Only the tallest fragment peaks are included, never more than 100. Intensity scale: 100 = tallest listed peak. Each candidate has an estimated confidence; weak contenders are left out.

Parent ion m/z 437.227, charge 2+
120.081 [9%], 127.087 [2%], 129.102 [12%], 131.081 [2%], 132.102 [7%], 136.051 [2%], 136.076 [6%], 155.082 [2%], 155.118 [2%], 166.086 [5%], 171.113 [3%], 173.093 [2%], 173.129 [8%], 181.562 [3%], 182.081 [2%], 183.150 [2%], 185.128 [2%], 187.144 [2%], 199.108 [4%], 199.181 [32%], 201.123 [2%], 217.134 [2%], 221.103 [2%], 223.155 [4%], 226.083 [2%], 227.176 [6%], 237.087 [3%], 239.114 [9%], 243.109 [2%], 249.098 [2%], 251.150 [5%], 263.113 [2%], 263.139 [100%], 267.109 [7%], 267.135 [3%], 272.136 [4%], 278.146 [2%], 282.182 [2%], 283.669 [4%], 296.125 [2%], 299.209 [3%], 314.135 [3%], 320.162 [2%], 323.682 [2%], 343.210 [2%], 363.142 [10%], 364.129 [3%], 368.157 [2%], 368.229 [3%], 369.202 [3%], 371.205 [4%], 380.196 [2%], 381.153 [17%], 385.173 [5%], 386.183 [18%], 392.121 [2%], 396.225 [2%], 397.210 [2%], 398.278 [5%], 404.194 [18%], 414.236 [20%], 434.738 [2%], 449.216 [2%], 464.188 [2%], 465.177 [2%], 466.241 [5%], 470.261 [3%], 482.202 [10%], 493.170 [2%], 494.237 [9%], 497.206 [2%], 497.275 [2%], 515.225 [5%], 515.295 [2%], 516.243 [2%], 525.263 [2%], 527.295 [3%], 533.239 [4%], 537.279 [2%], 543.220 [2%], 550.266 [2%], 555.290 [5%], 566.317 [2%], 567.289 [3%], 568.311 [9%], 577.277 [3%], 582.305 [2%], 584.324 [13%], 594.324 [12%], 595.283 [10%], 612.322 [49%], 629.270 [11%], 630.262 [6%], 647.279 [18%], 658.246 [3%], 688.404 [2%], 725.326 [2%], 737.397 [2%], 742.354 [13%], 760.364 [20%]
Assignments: 199.18 a2 | 760.36 y6 | 386.18 y3-H2O | 404.19 y3 | 647.28 y5 | 381.15 int(DQH) | 742.35 y6-H2O | 629.27 y5-H2O | 482.20 int(DQHT) | 494.24 int(IDQH) | 120.08 imm F | 227.18 b2 | 166.09 y1 | 515.23 y4-NH3 | 470.26 b4 | 267.14 y2
Assignment: IIDQHTF
Assignment confidence: 0.55
Competing matches: ILNEHTF 0.25
Neutral mass: 872.439 Da

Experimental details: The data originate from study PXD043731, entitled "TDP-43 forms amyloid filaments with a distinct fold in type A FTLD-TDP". The sample was obtained from Homo sapiens. Digested with chymotrypsin. Acquisition: HCD on Orbitrap Eclipse.